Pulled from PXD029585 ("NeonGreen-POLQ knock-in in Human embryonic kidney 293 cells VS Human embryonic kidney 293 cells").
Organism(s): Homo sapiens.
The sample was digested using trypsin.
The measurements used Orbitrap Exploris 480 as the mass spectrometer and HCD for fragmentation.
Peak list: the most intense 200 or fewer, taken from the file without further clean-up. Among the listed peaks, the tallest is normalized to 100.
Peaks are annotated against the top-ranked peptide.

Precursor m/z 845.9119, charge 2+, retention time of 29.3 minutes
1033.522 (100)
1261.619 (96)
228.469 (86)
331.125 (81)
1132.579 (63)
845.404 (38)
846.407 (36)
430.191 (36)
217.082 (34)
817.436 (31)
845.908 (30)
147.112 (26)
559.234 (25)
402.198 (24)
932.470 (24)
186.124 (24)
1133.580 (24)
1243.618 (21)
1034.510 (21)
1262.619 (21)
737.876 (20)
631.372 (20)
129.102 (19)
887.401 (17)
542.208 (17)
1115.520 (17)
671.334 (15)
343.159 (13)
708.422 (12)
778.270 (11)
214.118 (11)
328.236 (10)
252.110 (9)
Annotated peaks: 147.112 [y1]; 631.372 [y5]; 817.436 [y7]; 932.470 [y8]; 1033.522 [y9]; 1132.579 [y10]; 1261.619 [y11]; 737.876 [y13(2+)]; 217.082 [b2]; 331.125 [b3]; 430.191 [b4]; 559.234 [b5]; 129.102 [y1-H2O]; 1243.618 [y11-H2O]; 542.208 [b5-NH3]; 402.198 [a4]; 845.908 [precursor(2+)]; 186.124 [internal NV-CO]; 214.118 [internal NV]; 343.159 [internal NVE]; 846.407 [precursor(2+) 13C]; 1133.580 [y10 13C]; 1262.619 [y11 13C]
Suggested sequence: TDNVEVTDGENKEIK
How sure: confident, 99%
Chemical formula: C69H115N19O30 | Calculated monoisotopic mass: 1689.8057 Da | Cleavages seen: 9 of 14 | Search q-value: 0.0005 | Organism: Homo sapiens | Neutral mass: 1689.809 Da